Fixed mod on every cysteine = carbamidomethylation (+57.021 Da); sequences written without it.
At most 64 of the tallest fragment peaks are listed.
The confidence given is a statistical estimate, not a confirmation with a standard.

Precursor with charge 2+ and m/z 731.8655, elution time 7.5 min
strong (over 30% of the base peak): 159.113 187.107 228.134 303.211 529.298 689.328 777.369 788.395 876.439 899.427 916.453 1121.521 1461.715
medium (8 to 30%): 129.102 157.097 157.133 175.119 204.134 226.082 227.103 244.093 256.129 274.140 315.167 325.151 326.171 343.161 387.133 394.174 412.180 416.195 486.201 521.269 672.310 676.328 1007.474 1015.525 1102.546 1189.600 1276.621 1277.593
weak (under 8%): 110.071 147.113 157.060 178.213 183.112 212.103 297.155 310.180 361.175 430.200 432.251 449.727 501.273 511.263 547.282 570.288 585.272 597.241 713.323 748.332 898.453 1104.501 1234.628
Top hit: SVSSSVQVCPEVGK
Confidence: 99%
PTMs: only the fixed ones; Explained intensity: 61%; Observed mass: 1461.716 Da; Order not fixed by the main ion series: S1-V2, E11-V12
Annotation: 147.113 y1, 204.134 y2, 432.251 y4, 529.298 y5, 689.328 y6, 788.395 y7, 916.453 y8, 1015.525 y9, 1102.546 y10, 1189.600 y11, 1276.621 y12, 187.107 b2, 274.140 b3, 361.175 b4, 129.102 y1-H2O, 672.310 y6-NH3, 898.453 y8-H2O, 899.427 y8-NH3, 449.727 y8-H2O^2+, 256.129 b3-H2O, 343.161 b4-H2O, 159.113 a2, 157.097 internal VG, 227.103 internal PE, 228.134 internal VQ, 297.155 internal SVQ-H2O, 315.167 internal SVQ, 326.171 internal PEV, 387.133 internal CPE, 486.201 internal VCPE

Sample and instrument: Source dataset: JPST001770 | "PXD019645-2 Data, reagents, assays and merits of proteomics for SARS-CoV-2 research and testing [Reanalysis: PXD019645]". Digestion protease: trypsin. The instrument was Orbitrap Fusion Lumos.